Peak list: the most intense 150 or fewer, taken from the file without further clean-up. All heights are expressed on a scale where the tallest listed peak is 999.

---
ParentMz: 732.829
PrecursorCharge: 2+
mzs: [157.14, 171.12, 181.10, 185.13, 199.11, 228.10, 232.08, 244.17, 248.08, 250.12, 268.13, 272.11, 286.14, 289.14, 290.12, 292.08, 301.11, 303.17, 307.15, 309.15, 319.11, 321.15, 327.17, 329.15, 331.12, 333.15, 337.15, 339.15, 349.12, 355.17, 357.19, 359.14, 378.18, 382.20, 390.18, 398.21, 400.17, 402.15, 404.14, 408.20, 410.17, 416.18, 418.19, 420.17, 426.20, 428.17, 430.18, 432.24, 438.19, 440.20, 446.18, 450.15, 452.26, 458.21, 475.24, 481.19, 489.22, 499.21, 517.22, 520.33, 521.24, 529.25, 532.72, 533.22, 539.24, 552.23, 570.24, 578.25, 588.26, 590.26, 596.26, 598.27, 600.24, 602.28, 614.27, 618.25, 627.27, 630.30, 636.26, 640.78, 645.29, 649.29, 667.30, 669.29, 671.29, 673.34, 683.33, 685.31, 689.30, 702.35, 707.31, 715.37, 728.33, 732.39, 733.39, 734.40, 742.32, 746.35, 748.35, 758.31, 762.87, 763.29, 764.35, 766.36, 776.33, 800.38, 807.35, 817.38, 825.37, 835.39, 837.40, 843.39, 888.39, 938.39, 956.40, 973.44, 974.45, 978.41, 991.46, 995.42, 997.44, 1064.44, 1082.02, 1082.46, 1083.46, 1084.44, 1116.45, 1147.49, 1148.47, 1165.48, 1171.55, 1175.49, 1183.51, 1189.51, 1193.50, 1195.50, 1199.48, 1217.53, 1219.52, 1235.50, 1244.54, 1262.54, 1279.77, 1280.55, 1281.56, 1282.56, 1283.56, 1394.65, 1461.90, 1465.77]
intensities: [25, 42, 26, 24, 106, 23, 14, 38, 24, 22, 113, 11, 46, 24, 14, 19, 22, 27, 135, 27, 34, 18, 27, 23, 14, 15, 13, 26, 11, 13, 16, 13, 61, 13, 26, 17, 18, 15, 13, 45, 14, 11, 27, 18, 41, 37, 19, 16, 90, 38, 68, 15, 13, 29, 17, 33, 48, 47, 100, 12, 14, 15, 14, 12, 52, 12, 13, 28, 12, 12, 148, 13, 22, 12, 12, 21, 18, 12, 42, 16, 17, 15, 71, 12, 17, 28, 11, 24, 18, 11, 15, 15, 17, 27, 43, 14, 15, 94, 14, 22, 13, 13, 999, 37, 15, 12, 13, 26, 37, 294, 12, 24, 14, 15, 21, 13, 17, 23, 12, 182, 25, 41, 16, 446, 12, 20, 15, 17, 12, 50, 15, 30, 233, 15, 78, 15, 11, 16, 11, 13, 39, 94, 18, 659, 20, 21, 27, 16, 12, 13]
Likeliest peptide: ALPTSC[+57.0215]APAGTMC[+57.0215]K
Conf.: 99%
Formula: C59H101N17O20S3 | Specificity: one end was not made by the enzyme | Order not fixed by the main ion series: A1-L2, C13-K14
Annotated peaks: 307.15 y(2) +C[+57.0215]K | 438.19 y(3) +M | 539.24 y(4) +T | 596.26 y(5) +G | 667.30 y(6) +A | 764.35 y(7) +P | 835.39 y(8) +A | 418.19 y(8)^2 | 995.42 y(9) +C[+57.0215] | 1082.46 y(10) +S | 1183.51 y(11) +T | 1280.55 y(12) +P | 640.78 y(12)^2 | 185.13 b(2) +AL | 630.30 b(6) | 289.14 y(2)-18 | 290.12 y(2)-17 | 578.25 y(5)-18 | 649.29 y(6)-18 | 746.35 y(7)-18 | 817.38 y(8)-18 | 978.41 y(9)-17 | 489.22 y(9)-18^2 | 1064.44 y(10)-18 | 532.72 y(10)-18^2 | 533.22 y(10)-17^2 | 1165.48 y(11)-18 | 1262.54 y(12)-18 | 452.26 b(5)-18 | 683.33 b(7)-18 | 157.14 a(2) | 171.12 int PT-28 | 181.10 int PT-18 | 199.11 int PT | 232.08 int C[+57.0215]A | 248.08 int SC[+57.0215] | 268.13 int PTS-18 | 286.14 int PTS | 292.08 int MC[+57.0215] | 319.11 int SC[+57.0215]A | 327.17 int PAGT | 349.12 int TSC[+57.0215] | 400.17 int C[+57.0215]APA | 420.17 int TSC[+57.0215]A | 446.18 int PTSC[+57.0215] | 450.15 int GTMC[+57.0215] | 458.21 int PAGTM | 517.22 int PTSC[+57.0215]A | 614.27 int PTSC[+57.0215]AP | 618.25 int PAGTMC[+57.0215] | 1083.46 y(10) M+1 | 1281.56 y(12) M+1 | 1282.56 y(12) M+2 | 1283.56 y(12) M+3

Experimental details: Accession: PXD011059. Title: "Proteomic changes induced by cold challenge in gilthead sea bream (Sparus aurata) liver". The specimen is from Sparus aurata. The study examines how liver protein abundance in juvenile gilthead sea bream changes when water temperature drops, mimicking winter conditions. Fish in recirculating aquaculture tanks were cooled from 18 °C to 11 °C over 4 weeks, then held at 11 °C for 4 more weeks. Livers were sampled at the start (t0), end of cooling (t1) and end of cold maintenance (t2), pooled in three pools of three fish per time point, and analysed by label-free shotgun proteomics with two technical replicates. Experimental condition: material: liver (pool of three fish); time: t0 (start, 18 °C); medium: experimental feed formulation; setting: recirculating aquaculture system tanks; extract: urea/thiourea/CHAPS protein extract, filter-aided tryptic digest. The proteins had been digested by trypsin. Spectra from Q-Tof Ultima.